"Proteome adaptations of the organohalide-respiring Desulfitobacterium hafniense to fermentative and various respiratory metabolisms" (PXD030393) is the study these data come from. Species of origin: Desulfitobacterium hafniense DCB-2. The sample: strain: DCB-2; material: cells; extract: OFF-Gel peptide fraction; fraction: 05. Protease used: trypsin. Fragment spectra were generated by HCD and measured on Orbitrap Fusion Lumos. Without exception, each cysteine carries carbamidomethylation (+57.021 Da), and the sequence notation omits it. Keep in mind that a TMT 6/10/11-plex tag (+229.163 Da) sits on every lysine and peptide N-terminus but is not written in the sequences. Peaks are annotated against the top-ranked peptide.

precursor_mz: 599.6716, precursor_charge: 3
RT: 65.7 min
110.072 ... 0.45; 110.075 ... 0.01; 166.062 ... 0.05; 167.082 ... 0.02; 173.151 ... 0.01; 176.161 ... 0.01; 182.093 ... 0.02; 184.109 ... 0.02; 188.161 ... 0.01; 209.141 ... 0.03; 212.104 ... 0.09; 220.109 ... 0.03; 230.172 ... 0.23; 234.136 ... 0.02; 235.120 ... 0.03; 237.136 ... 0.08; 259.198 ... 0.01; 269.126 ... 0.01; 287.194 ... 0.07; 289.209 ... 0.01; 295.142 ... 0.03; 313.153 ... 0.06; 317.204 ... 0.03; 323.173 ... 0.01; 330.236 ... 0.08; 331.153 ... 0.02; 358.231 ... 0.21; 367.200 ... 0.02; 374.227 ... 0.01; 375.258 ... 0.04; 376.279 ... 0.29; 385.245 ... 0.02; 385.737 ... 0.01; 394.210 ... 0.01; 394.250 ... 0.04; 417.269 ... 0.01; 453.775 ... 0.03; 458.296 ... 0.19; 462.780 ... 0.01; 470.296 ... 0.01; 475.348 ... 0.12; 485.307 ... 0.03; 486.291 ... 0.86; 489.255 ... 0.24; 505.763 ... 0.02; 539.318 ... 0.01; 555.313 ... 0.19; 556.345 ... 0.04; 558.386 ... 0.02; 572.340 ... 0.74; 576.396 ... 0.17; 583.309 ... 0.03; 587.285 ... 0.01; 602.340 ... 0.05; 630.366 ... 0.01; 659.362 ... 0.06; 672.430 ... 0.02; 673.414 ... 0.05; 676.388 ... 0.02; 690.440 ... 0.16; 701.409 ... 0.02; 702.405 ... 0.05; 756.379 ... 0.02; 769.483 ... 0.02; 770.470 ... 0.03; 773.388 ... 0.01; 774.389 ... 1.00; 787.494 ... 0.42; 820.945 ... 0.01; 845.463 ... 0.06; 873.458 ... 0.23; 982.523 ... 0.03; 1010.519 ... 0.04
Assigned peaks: 376.279 = y1 +K, 475.348 = y2 +V, 576.396 = y3 +T, 690.440 = y4 +N, 787.494 = y5 +P, 394.250 = y5^2, 462.780 = y6^2 +H, 317.204 = b1 +S, 374.227 = b2 +G, 489.255 = b3 +D, 602.340 = b4 +L, 659.362 = b5 +G, 774.389 = b6 +D, 873.458 = b7 +V, 1010.519 = b8 +H, 505.763 = b8^2, 558.386 = y3-H2O, 672.430 = y4-H2O, 673.414 = y4-NH3, 769.483 = y5-H2O, 770.470 = y5-NH3, 385.245 = y5-H2O^2, 385.737 = y5-NH3^2, 453.775 = y6-H2O^2, 756.379 = b6-H2O, 289.209 = a1, 845.463 = a7, 982.523 = a8, 184.109 = internal-PN-CO, 209.141 = internal-VH-CO, 212.104 = internal-PN, 235.120 = internal-HP, 237.136 = internal-VH, 295.142 = internal-PNT-H2O, 313.153 = internal-PNT, 110.072 = immonium H, 230.172 = cleaved tag
Likeliest peptide: SGDLGDVHPNTVK
Probability: 99%
Mods: only the fixed ones
Molecular formula: C72[13C]8H131N19[15N]2O25
Precursor mass error: +5.3 ppm
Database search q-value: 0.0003